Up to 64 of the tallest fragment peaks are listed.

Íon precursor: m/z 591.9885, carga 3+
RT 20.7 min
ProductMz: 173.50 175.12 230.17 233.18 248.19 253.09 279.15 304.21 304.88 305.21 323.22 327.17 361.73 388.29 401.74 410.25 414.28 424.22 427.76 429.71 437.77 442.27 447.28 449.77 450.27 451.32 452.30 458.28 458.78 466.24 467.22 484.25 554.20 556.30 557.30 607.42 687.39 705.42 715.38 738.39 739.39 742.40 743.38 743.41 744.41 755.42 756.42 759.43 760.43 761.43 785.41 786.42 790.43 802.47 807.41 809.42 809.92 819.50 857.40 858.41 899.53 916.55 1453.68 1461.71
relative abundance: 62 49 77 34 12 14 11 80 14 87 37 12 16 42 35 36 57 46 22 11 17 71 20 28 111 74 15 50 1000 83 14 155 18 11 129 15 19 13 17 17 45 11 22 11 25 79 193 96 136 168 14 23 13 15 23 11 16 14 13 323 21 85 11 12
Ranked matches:
  (tmtpro)-HDWDPPDRK(tmtpro)	0.99
Mods: a TMTpro tag on the N-terminus and a TMTpro tag on K9
Elemental formula: C67[13C]14H122N18[15N]4O22
Monoisotopic mass: 1772.9455 Da
Bond coverage: 8 of 8
Source protein: Sorbin and SH3 domain-containing protein 2 (Sorbs2, O35413)
Protein positions: 286-294
Residues the ladder does not order: none
Marked peaks: y1 at 451.32, y2 at 607.42, y2^2 at 304.21, y3^2 at 361.73, y4 at 819.50, y4^2 at 410.25, y5 at 916.55, y5^2 at 458.78, b1 at 442.27, b2 at 557.30, b2^2 at 279.15, b3 at 743.38, b4 at 858.41, b4^2 at 429.71, y3-NH3 at 705.42, y4-NH3 at 802.47, y4-NH3^2 at 401.74, y5-NH3 at 899.53, y5-H2O^2 at 449.77, y5-NH3^2 at 450.27, a1 at 414.28, a3 at 715.38, int PPDR at 466.24, intact tag at 305.21

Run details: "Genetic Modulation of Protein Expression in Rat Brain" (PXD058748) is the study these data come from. The biological material was derived from Rattus norvegicus. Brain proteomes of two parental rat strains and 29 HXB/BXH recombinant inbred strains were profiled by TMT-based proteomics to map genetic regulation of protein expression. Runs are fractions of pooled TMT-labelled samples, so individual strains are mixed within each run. Proteins were proteolysed with trypsin. The fragmentation method was HCD, and the measurements were made on Orbitrap Fusion.